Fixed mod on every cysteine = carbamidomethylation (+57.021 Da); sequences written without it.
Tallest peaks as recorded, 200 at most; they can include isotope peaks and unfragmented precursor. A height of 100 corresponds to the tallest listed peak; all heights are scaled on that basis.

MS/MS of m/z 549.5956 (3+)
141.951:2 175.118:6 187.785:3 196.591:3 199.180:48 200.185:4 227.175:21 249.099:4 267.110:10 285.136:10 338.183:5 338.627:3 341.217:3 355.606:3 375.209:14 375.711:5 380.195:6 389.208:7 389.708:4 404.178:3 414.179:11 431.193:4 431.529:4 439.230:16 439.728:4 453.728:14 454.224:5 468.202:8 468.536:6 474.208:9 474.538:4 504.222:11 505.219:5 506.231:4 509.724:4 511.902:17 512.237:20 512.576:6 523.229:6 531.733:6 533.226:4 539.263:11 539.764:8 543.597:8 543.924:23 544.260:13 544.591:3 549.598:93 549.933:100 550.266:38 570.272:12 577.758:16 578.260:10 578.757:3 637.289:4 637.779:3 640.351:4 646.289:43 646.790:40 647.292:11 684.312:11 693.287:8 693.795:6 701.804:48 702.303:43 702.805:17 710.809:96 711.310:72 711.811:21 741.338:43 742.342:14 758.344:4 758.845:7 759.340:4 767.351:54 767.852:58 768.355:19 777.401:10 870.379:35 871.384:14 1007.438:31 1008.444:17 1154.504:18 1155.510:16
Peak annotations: 175.118 y1; 338.183 y2; 439.230 y3; 570.272 y4; 684.312 y5; 741.338 y6; 870.379 y7; 1007.438 y8; 504.222 y8^2+; 1154.504 y9; 577.758 y9^2+; 646.289 y10^2+; 431.193 y10^3+; 710.809 y11^2+; 474.208 y11^3+; 767.351 y12^2+; 511.902 y12^3+; 227.175 b2; 640.351 b5; 777.401 b6; 389.208 b6^2+; 453.728 b7^2+; 539.263 b9^2+; 637.289 y10-H2O^2+; 637.779 y10-NH3^2+; 701.804 y11-H2O^2+; 758.344 y12-H2O^2+; 758.845 y12-NH3^2+; 380.195 b6-H2O^2+; 199.180 a2; 543.597 precursor-H2O^3+; 543.924 precursor-NH3^3+; 549.598 precursor^3+; 249.099 int EH-H2O; 267.110 int EH; 285.136 int HF; 414.179 int EHF; 200.185 a2 M+1; 389.708 b6^2+ M+1; 431.529 y10^3+ M+1; 474.538 y11^3+ M+1; 512.237 y12^3+ M+1; 512.576 y12^3+ M+2; 539.764 b9^2+ M+1; 544.260 precursor-NH3^3+ M+1; 544.591 precursor-NH3^3+ M+2; 549.933 precursor^3+ M+1; 550.266 precursor^3+ M+2; 578.260 y9^2+ M+1; 578.757 y9^2+ M+2; 646.790 y10^2+ M+1; 647.292 y10^2+ M+2; 702.303 y11-H2O^2+ M+1; 702.805 y11-H2O^2+ M+2; 711.310 y11^2+ M+1; 711.811 y11^2+ M+2; 742.342 y6 M+1; 759.340 y12-NH3^2+ M+1; 767.852 y12^2+ M+1; 768.355 y12^2+ M+2; 871.384 y7 M+1; 1008.444 y8 M+1; 1155.510 y9 M+1
Proposed sequence: LLEHFHEGNMTYR (99%)
Mods: none
Error: -1.3 ppm
Bond coverage: 12 of 12
Observed mass: 1645.765 Da

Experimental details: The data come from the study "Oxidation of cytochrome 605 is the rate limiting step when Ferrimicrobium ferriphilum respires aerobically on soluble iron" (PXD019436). The specimen is from Ferrimicrobium acidiphilum DSM 19497. The sample: strain: DSM 19497; material: cells. Proteolytic enzyme: trypsin. Mass spectrometer Orbitrap Fusion, fragmentation HCD.